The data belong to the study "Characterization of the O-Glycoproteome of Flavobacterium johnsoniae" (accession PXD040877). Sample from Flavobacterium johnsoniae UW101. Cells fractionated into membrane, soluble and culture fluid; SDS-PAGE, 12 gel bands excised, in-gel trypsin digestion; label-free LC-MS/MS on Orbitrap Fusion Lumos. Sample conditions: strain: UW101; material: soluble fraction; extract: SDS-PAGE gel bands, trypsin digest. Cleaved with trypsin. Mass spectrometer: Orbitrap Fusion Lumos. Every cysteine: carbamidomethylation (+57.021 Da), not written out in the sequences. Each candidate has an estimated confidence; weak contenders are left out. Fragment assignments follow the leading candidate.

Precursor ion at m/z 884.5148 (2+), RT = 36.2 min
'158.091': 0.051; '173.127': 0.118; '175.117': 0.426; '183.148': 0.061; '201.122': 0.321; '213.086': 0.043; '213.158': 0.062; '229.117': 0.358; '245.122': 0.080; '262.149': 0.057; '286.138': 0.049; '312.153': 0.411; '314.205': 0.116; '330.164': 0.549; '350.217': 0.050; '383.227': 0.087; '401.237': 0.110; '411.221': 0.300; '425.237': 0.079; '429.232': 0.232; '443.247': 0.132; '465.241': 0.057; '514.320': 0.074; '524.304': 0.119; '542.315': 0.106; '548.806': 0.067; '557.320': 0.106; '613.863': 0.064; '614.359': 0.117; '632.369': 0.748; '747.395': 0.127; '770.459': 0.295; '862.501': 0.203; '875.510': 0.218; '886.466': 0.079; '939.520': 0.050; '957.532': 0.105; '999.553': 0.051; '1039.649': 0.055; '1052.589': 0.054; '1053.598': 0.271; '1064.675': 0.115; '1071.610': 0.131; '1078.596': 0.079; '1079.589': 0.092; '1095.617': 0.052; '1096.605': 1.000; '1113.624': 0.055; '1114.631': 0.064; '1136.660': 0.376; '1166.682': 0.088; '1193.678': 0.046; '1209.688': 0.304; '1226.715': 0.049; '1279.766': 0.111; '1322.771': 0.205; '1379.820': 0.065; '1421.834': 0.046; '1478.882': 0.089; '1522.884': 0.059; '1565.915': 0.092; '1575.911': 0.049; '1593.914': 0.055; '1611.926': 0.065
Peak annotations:
mz,ion
175.117,y1+ +R
262.149,y2+ +S
632.369,y6+
747.395,y7+ +D
1113.624,y10+ +PIR
557.320,y10++
1226.715,y11+ +L
613.863,y11++
770.459,y14++ +TVL
229.117,b2+ +VE
330.164,b3+ +T
429.232,b4+ +V
542.315,b5+ +L
1136.660,b10+
1193.678,b11+ +G
1593.914,b15+
158.091,y1-NH3+
245.122,y2-NH3+
614.359,y6-H2O+
886.466,y8-NH3+
443.247,y8-H2O++
999.553,y9-NH3+
1095.617,y10-H2O+
1096.605,y10-NH3+
548.806,y10-NH3++
1209.688,y11-NH3+
1322.771,y12-NH3+
1421.834,y13-NH3+
1522.884,y14-NH3+
312.153,b3-H2O+
411.221,b4-H2O+
524.304,b5-H2O+
1575.911,b15-H2O+
201.122,a2+
401.237,a4+
514.320,a5+
1565.915,a15+
875.510,prec-H2O++
213.158,internal-VL
286.138,internal-DGL
314.205,internal-TVL
1114.631,y10+ iso1
Leading candidate: VETVLLPIRDGLTVSR
ID confidence: secure
Mods: none | Formula: C78H138N22O24 | Share of listed intensity explained: 79% | From protein: O-methyltransferase, family 3 (Fjoh_1776, A5FJ13) | Position in protein: 196-211 | Protein's organism: Flavobacterium johnsoniae | Stretches of unproven order: V1-E2, P7-R9, L12-V14